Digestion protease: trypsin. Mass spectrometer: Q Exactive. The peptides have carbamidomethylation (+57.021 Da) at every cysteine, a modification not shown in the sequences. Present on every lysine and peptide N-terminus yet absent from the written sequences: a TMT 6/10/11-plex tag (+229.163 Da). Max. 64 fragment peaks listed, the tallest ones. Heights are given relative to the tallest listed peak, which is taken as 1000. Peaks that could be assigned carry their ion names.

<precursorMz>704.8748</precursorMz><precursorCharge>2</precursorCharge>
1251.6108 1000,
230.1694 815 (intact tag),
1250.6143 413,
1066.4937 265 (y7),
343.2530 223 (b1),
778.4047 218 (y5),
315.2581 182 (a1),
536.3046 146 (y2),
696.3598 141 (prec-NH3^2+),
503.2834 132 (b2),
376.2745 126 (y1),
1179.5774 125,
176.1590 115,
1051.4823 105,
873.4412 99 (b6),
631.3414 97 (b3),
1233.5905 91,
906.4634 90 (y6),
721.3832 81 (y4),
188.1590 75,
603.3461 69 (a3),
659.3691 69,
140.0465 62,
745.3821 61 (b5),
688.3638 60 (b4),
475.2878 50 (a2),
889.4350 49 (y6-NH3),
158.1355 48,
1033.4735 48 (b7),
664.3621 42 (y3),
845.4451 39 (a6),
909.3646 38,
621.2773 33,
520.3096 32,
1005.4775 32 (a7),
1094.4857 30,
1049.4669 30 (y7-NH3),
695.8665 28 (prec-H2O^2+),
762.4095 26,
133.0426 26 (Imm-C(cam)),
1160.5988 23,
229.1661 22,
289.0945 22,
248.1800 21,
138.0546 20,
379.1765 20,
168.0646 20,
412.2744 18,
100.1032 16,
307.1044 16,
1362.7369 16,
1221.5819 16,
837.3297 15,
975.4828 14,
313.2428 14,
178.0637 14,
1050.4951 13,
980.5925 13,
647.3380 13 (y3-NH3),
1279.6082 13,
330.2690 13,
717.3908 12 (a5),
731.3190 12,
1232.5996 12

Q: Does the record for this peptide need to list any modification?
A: None to report.

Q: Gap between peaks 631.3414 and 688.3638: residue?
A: The difference is 57.0224, which corresponds to glycine (G), residue mass 57.0215.

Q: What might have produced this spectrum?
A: LCQGGQCK [firm]